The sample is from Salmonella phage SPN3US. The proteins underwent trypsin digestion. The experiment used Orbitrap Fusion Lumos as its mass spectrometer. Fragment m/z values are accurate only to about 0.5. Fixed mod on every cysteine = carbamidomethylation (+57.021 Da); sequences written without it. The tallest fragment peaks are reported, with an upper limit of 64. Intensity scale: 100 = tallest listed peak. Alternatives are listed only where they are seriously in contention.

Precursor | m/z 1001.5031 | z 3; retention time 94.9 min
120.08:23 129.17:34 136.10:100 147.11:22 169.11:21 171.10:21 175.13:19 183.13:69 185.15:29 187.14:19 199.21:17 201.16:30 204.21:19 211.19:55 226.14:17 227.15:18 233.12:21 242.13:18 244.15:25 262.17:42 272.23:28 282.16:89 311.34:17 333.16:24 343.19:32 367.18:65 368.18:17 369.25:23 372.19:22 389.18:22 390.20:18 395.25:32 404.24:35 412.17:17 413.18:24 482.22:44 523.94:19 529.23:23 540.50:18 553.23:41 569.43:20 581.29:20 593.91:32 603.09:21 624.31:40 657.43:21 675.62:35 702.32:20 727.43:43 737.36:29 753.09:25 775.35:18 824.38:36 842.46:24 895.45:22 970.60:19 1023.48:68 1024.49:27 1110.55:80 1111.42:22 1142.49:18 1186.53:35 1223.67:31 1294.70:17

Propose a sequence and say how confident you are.
VAAESAKPEYASYMPIAISGAASLAADYGK 99%

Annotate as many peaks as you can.
136.10 = immonium Y, 1110.55 = y12, 1023.48 = y11, 367.18 = y3, 482.22 = y4, 553.23 = y5, 624.31 = y6, 824.38 = y8, 1186.53 = b12-H2O, 129.17 = y1-H2O, 343.19 = a4, 1223.67 = y13, 737.36 = y7, 1024.49 = y11 13C, 753.09 = y16++, 529.23 = b6, 147.11 = y1, 1111.42 = y12 13C, 895.45 = y9, 171.10 = b2, 657.43 = b7, 187.14 = y2-NH3, 523.94 = b10++, 204.21 = y2, 242.13 = b3, 1294.70 = y14, 368.18 = y3 13C

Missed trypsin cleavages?
Missed sites: 0.

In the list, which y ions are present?
y1, y2, y3, y4, y5, y6, y7, y8, y9, y11, y12, y13, y14 and y16.

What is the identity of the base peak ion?
m/z 136.10 is due to immonium Y, that is, the immonium ion of tyrosine.